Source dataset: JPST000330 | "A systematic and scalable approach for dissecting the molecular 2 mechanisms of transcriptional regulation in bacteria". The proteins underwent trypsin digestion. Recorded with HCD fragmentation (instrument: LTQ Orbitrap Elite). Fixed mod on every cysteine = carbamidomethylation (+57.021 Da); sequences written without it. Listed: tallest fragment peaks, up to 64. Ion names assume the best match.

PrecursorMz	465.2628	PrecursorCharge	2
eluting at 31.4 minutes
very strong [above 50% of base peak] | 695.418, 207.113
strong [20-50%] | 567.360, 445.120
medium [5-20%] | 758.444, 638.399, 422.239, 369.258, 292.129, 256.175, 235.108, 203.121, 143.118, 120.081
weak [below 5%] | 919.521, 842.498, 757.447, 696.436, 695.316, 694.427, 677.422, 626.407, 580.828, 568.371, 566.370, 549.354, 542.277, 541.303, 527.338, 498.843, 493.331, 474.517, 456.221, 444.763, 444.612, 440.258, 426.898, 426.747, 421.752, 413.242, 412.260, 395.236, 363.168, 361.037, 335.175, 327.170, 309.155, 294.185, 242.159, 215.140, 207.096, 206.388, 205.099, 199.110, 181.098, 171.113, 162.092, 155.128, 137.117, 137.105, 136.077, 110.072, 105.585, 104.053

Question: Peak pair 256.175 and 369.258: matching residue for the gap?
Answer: Gap of 113.083 observed, consistent with residue mass 113.084 for leucine or isoleucine (L/I).

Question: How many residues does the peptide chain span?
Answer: A total of 9 residues.

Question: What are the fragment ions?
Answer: y1 +K[+8.0142] = 155.128, y2 +T = 256.175, y3 +I = 369.258, y5 +PT = 567.360, y6 +A = 638.399, y7 +G = 695.418, y8 +F = 842.498, y8++ = 421.752, b2 +SF = 235.108, b3 +G = 292.129, b4 +A = 363.168, y1-H2O = 137.117, y5-H2O = 549.354, a2 = 207.113, internal PT-CO = 171.113, internal PT-H2O = 181.098, internal PT = 199.110, internal FG = 205.099, internal TI = 215.140, internal PTIT = 413.242, F immonium = 120.081

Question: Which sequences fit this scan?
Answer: SFGAPTITK[+8.0142] (near certain)

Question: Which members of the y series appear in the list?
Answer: y1, y2, y3, y5, y6, y7 and y8.

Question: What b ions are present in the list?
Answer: b2, b3 and b4.

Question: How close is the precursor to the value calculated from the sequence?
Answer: By calculation the m/z is 465.2627, which means an error of +0.1 ppm.

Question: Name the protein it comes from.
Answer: Chaperonin GroEL (groEL, P0A6F7), residues 43 to 51.